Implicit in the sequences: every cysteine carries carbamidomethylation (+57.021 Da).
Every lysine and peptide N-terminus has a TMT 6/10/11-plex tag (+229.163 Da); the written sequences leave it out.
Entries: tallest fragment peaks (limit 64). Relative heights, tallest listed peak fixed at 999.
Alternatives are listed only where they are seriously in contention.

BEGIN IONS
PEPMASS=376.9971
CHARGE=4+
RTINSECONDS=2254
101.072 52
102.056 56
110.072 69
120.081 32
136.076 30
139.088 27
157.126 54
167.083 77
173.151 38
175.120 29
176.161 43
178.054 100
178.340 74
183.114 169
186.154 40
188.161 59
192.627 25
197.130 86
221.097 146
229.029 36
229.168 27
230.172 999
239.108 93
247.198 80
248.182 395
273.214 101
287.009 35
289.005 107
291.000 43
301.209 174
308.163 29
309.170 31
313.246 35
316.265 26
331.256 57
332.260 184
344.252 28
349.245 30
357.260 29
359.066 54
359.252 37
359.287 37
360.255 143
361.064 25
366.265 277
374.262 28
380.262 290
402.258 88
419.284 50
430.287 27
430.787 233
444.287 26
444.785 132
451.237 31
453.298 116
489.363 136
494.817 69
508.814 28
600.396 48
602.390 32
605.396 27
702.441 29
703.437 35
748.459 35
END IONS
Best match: ATKEQLK - fairly confident
Modifications: only the fixed ones
Formula: C59[13C]12H124N13[15N]3O18
Monoisotopic mass: 1503.9593 Da
Explained intensity: 38%
Bonds covered: 5 of 6
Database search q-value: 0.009
From protein: Albumin (ALB, P02768)
Species: Homo sapiens
Measured neutral mass: 1503.959 Da
Residues the ladder does not order: L6-K7
Explained peaks:
* 230.172 = cleaved tag
* 380.262 = b3^2+
* 301.209 = b1
* 489.363 = y2
* 444.785 = b4^2+
* 273.214 = a1
* 402.258 = b2
* 102.056 = imm. E
* 101.072 = imm. Q
* 600.396 = y3-17
* 359.252 = y1-17
* 508.814 = b5^2+
* 374.262 = a2

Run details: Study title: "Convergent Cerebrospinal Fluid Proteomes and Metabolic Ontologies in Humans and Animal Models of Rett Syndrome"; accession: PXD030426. Species listed for the study: Homo sapiens and Rattus norvegicus. The digesting enzyme was trypsin. Acquisition: HCD on Orbitrap Fusion Lumos.